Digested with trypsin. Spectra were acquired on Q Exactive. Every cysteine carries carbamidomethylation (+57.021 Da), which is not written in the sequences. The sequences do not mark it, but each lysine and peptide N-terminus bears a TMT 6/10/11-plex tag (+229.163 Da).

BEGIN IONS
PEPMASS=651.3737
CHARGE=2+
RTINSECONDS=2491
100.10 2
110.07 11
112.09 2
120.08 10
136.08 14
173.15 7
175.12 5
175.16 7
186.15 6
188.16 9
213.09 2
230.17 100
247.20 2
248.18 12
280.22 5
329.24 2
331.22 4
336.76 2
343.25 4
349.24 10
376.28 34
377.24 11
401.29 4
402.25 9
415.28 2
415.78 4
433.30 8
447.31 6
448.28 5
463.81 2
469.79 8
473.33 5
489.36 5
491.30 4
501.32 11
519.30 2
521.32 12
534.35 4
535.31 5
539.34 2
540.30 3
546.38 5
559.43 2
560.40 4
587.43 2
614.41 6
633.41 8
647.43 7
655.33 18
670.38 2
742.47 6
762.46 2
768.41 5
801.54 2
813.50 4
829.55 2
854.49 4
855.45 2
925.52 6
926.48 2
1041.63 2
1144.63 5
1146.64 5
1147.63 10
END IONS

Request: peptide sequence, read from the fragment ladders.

Precursor at m/z 651.3737 and 2+, hence neutral mass 1300.733 Da.

Take water plus a proton (19.018) as the start and read the y series from the C-terminus:
y1 376.28: +357.26 = K(+229.16)
y2 447.31: +71.03 = A
y3 534.35: +87.04 = S
y4 647.43: +113.08 = L/I
y5 762.46: +115.03 = D
y6 925.52: +163.06 = Y
Subtract the last y ion from the whole peptide (MH+): 376.22 = F with the terminal +229.16

Series: b; read from: N-terminus; start: a proton (1.007):
b1 377.24: +376.23 = F with the terminal +229.16
b2 540.30: +163.06 = Y
b3 655.33: +115.03 = D
b4 768.41: +113.08 = L/I
b5 855.45: +87.04 = S
b6 926.48: +71.03 = A
From the final b ion to the whole peptide (MH+ minus water): 357.25 = K(+229.16)

Match: FYDLSAK, calculated mass 1300.743 Da. These steps cannot tell L from I.

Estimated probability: 0.99
What each peak is:
- y1, 376.28
- y2, 447.31
- y3, 534.35
- y4, 647.43
- y5, 762.46
- y6, 925.52
- b1, 377.24
- b2, 540.30
- b3, 655.33
- b4, 768.41
- b5, 855.45
- b6, 926.48
- a1, 349.24
- Imm-F, 120.08
- Imm-Y, 136.08
- whole tag, 230.17
Probable co-eluting peptide: KLEPDYISLGK/3 at m/z 650.73, with y2 433.30, y3 546.38, y4 633.41, b3 829.55, b5 1041.63